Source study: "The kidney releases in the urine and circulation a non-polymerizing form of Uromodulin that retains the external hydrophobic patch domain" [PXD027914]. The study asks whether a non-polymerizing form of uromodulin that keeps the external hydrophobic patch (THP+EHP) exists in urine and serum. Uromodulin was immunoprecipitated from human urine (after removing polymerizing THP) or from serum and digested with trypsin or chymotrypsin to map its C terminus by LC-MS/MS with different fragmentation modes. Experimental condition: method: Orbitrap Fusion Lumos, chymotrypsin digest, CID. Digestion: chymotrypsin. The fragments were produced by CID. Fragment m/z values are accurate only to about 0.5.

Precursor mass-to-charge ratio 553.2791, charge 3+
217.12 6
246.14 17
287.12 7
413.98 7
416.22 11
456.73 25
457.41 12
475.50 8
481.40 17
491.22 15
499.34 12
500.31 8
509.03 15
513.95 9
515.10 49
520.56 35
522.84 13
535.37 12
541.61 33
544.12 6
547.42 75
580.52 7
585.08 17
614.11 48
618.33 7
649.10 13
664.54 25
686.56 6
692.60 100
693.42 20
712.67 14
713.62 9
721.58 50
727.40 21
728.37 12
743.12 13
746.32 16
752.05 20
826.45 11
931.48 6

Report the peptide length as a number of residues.
Residues: 15.

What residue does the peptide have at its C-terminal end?
That is histidine (H).

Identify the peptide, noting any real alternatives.
DTNTGKEGKLDIVMH
Confidence: secure

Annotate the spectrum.
  547.42 prec-H2O+++
  721.58 y13++
  515.10 y14+++
  614.11 y11++ or y5
  664.54 y12++
  456.73 y8++
  727.40 y6
  752.05 b14++
  481.40 y13+++ or y4-H2O
  746.32 b7
  522.84 b10++
  743.12 b14-H2O++
  499.34 y4
  728.37 y6 isotope
  513.95 b10-H2O++
  287.12 y2
  580.52 b11++
  217.12 b2
  686.56 b13++
  931.48 b9

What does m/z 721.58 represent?
Assignment for m/z 721.58: y13++, i.e. the last 13 residues (NTGKEGKLDIVMH), charge 2+.

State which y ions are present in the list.
y2, y4, y6, y8, y12, y13 and y14.

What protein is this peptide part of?
Olfactomedin-4 (OLFM4, Q6UX06), residues 458 to 472.

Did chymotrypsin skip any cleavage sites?
Yes; the enzyme missed 1, after L10.